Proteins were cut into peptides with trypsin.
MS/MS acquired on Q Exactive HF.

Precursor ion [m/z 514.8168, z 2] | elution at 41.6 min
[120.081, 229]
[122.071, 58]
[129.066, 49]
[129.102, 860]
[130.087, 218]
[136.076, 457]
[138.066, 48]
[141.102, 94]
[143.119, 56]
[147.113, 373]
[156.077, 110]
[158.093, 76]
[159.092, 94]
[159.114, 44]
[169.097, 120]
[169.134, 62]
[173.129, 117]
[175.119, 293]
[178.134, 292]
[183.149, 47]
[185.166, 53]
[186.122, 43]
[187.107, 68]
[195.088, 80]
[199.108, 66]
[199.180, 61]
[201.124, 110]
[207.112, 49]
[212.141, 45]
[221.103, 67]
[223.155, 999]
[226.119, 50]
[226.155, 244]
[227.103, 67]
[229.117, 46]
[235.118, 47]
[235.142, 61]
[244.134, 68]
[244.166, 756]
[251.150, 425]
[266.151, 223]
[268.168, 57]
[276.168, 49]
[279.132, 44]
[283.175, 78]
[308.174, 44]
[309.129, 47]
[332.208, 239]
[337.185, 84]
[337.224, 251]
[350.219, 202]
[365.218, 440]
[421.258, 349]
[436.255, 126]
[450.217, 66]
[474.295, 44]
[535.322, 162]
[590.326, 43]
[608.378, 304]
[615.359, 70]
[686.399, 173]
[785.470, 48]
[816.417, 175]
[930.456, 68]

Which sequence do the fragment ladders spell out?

From precursor m/z 514.8168 and charge 2+, the neutral mass comes to 1027.619 Da.

The y series is read from the C-terminus and starts from water plus a proton (19.018):
y1 147.113: +128.095 = K
y2 244.166: +97.053 = P
y ion 608.378: +364.212 = residues not identified by this step
Beyond the last y ion, up to the whole peptide (MH+): 420.25 = residues not identified by this step

b series read N-terminus first; origin at a proton (1.007):
b2 251.150: +250.143 = a mass that would fit H + L/I
b3 350.219: +99.069 = V
b4 421.258: +71.039 = A
b6 615.359: +194.101 = a gap consistent with P + P
b7 686.399: +71.040 = A
b8 785.470: +99.071 = V
Delta mass, final b ion to full peptide (MH+ minus water): 225.15 = a mass that would fit K + P

So far the sequence reads [250.143]VA[194.101]AVPK, with masses in place of the unread parts.

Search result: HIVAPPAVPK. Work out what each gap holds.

HI weighs 250.143, for the gap of 250.143.
PP weighs 194.106, for the gap of 194.101.
Its calculated mass is 1027.618 Da, and the precursor gives 1027.619.

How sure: confident, 99%
Annotated peaks: y1-H2O 129.102, y1-NH3 130.087, y1 147.113, a2 223.155, y2-H2O 226.155, y2 244.166, b2 251.150, int(APP) 266.151, int(VAP) 268.168, b3-H2O 332.208, int(APPA) 337.185, b3 350.219, int(VAPP) 365.218, b4 421.258, y6 608.378, b6 615.359, b7 686.399, b8 785.470